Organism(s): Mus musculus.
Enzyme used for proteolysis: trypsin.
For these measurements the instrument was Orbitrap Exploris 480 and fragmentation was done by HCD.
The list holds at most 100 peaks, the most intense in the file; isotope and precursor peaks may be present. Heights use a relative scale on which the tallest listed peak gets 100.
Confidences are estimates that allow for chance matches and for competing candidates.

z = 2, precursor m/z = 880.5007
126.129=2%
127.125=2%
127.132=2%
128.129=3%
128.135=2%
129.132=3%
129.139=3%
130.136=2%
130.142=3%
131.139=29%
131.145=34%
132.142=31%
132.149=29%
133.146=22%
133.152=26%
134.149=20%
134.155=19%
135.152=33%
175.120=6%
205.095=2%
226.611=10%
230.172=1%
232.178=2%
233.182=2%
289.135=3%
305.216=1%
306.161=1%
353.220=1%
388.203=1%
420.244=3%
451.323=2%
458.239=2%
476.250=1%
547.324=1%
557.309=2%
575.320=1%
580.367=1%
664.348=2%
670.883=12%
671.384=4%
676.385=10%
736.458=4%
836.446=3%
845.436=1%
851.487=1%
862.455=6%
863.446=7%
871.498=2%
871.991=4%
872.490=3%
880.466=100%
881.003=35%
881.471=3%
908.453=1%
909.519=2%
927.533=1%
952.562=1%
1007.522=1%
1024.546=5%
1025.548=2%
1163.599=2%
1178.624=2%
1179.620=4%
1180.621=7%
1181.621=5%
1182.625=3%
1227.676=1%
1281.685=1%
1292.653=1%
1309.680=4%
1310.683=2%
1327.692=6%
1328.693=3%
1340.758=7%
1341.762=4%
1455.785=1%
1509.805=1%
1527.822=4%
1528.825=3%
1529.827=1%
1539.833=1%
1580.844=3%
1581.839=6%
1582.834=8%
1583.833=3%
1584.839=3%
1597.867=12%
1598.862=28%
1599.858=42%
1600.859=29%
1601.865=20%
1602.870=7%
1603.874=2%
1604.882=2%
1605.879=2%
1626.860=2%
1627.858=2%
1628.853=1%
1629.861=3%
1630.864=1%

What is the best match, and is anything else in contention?
[TMTpro]-DLGYRDGVEK[TMTpro]
Posterior probability: 99%

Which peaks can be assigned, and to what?
126.129 [reporter]; 127.125 [reporter]; 127.132 [reporter]; 128.129 [reporter]; 128.135 [reporter]; 129.132 [reporter]; 129.139 [reporter]; 130.136 [reporter]; 130.142 [reporter]; 131.139 [reporter]; 131.145 [reporter]; 132.142 [reporter]; 132.149 [reporter]; 133.146 [reporter]; 133.152 [reporter]; 134.149 [reporter]; 134.155 [reporter]; 135.152 [reporter]; 305.216 [whole tag]; 420.244 [b1]; 451.323 [y1]; 580.367 [y2]; 670.883 [y9++]; 671.384 [y9++ isotope]; 736.458 [y4]; 851.487 [y5]; 871.498 [parent-H2O++]; 871.991 [parent-NH3++]; 872.490 [parent-NH3++ isotope]; 909.519 [b5]; 1007.522 [b6-NH3]; 1024.546 [b6]; 1025.548 [b6 isotope]; 1227.676 [y8]; 1281.685 [a9]; 1292.653 [b9-NH3]; 1309.680 [b9]; 1310.683 [b9 isotope]; 1340.758 [y9]; 1341.762 [y9 isotope]

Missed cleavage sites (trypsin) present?
1, located after R5.

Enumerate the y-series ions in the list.
y1, y2, y4, y5, y8 and y9.